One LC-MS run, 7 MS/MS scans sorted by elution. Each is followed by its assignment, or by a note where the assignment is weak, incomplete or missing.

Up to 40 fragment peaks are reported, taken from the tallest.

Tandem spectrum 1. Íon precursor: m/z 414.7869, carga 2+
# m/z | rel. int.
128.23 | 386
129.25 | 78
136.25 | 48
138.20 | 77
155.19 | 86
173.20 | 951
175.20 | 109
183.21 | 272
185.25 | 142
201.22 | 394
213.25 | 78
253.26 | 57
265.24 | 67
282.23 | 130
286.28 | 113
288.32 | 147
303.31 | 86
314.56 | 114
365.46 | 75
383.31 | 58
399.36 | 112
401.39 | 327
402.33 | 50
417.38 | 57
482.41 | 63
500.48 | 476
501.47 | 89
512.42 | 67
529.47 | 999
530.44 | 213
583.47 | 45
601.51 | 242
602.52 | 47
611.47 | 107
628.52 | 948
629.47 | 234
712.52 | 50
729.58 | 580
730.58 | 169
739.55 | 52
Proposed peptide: VTVIIRK (confidence 0.99)
Backbone bonds with an ion: 4 of 6
Observed mass: 827.559 Da
Ion assignments:
a2 173.20
b2-H2O 183.21
b2 201.22
y4(2+) 265.24
b3-H2O 282.23
y2-NH3 286.28
y2 303.31
y6(2+) 365.46
y3-NH3 399.36
y4-NH3 512.42
y4 529.47
y4+i 530.44
y5-NH3 611.47
y5 628.52
y5+i 629.47
y6-NH3 712.52
y6 729.58
y6+i 730.58

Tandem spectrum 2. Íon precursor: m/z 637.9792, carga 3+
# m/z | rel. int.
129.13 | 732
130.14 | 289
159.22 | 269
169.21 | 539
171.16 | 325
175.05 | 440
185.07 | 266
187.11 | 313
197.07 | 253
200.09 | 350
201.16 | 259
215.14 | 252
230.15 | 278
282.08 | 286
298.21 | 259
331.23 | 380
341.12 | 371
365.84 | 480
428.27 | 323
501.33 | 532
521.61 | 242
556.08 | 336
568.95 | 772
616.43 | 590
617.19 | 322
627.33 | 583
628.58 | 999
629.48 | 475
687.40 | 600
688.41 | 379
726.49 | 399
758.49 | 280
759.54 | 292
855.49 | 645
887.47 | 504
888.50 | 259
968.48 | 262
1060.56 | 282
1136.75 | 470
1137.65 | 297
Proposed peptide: ESTQAAGMPAIEVSAQHGK (confidence 0.90)
Backbone bonds with an ion: 6 of 18
Observed mass: 1910.916 Da
Ion assignments:
y1-H2O 129.13
y3(2+) 171.16
y3 341.12
y11(2+) 568.95
y6 627.33
y7 726.49
y8 855.49
y9 968.48
y11 1136.75
y11+i 1137.65

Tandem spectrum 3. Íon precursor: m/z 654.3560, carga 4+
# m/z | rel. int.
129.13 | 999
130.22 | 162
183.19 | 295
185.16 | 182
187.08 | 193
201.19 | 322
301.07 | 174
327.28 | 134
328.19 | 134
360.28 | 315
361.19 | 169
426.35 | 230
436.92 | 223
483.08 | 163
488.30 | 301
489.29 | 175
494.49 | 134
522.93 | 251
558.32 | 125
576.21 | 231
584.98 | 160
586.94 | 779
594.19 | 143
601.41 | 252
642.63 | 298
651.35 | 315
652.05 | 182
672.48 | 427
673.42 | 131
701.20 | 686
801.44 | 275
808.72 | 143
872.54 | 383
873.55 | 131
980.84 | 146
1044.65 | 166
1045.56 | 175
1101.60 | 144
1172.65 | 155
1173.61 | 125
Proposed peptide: GEATAELLELAELTGIPVVTTLM[Oxidation]AR (confidence 0.60); alternatively another sequence or form (confidence 0.40)
Observed mass: 2613.395 Da
Ion assignments:
b2 187.08
y4-H2O 488.30
b7 672.48
b7+i 673.42

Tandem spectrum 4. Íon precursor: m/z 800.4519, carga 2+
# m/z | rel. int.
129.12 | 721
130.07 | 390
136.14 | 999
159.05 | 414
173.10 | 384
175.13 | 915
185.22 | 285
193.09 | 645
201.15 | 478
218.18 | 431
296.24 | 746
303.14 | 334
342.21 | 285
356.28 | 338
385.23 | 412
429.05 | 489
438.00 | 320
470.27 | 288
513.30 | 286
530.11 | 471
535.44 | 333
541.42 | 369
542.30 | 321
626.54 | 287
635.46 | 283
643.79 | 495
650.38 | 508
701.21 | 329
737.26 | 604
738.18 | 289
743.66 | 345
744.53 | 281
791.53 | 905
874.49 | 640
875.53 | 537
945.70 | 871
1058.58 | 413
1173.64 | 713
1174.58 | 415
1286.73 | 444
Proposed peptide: LSIIDIAHSHQPLR (confidence 0.99)
Backbone bonds with an ion: 10 of 13
Observed mass: 1598.889 Da
Ion assignments:
a2 173.10
y1 175.13
b2 201.15
b3-H2O 296.24
y3 385.23
y7(2+) 438.00
y4 513.30
y9(2+) 530.11
y11(2+) 643.79
y5 650.38
parent-H2O(2+) 791.53
y7 874.49
y8 945.70
y9 1058.58
y10 1173.64
y10+i 1174.58
y11 1286.73

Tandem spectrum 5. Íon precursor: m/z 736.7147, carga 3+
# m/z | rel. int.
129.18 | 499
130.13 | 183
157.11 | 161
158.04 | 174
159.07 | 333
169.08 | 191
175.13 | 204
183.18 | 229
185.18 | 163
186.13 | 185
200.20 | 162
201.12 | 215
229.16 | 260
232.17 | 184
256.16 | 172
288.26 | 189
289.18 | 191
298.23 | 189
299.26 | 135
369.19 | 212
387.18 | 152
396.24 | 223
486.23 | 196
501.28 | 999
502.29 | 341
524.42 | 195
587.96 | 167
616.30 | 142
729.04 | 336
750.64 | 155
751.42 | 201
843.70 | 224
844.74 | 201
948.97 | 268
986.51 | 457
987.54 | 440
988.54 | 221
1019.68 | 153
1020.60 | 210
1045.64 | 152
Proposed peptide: LDSALAKPAVQQPSWDPDAAK (confidence 0.90)
Backbone bonds with an ion: 6 of 20
Observed mass: 2207.122 Da
Ion assignments:
y1-H2O 129.18
Imm-W 159.07
y2-H2O 200.20
a2 or y2-NH3 201.12
b2 229.16
a3 288.26
y3 289.18
b3-H2O 298.23
b4-H2O 369.19
b4 387.18
y5 501.28
y5+i 502.29
y6 616.30
y9 986.51

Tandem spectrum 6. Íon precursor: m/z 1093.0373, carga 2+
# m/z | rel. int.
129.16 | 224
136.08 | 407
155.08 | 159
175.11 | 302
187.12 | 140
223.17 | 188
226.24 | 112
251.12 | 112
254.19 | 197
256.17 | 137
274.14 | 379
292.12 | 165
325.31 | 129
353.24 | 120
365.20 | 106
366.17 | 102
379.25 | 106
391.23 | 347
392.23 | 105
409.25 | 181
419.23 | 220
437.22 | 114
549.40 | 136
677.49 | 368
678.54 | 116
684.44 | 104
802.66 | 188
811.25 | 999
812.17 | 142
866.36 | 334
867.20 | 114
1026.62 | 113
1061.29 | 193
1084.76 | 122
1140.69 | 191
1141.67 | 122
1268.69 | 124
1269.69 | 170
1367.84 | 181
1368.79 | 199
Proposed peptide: ADSYQPGVVQNSFDKQFVR (confidence 0.99)
Backbone bonds with an ion: 11 of 18
Observed mass: 2184.060 Da
Ion assignments:
Imm-Y 136.08
y1 175.11
b2 187.12
b3-H2O 256.17
b3 274.14
a4 409.25
b4-H2O 419.23
b4 437.22
y4 549.40
y5 677.49
y5+i 678.54
y11(2+) 684.44
y14(2+) 811.25
y8 1026.62
y9 1140.69
y9+i 1141.67
y10 1268.69
y11 1367.84

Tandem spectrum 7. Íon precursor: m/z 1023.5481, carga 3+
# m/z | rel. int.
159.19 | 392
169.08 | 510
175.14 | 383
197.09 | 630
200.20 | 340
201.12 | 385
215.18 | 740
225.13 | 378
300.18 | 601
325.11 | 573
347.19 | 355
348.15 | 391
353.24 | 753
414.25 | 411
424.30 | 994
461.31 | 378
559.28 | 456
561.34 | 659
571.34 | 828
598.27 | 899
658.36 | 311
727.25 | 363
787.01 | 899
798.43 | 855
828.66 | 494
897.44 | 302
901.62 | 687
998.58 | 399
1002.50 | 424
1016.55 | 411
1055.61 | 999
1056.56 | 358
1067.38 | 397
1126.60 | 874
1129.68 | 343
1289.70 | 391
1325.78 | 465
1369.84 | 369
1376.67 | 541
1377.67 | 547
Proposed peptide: SATETRPDAIVLDINM[Oxidation]PVLDGVSVVTALR (confidence 0.90)
Backbone bonds with an ion: 10 of 28
Observed mass: 3067.622 Da
Ion assignments:
b2 159.19
y1 175.14
y5 559.28
b11(2+) 571.34
y6 658.36
y9 901.62
y10 1016.55
y11 1129.68
y13 1325.78
b13 1369.84

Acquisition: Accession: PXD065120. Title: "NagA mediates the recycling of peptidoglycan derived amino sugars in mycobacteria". The sample derives from Mycolicibacterium smegmatis. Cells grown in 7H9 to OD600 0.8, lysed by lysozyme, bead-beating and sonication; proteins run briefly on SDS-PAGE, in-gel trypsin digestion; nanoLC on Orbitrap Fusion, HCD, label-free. Sample conditions: material: whole cells; medium: Middlebrook 7H9; time: mid-exponential phase (OD600 0.8); genotype: wild type. Proteolytic enzyme: trypsin. Instrument | Orbitrap Fusion. Fragment tolerance: 0.5 m/z.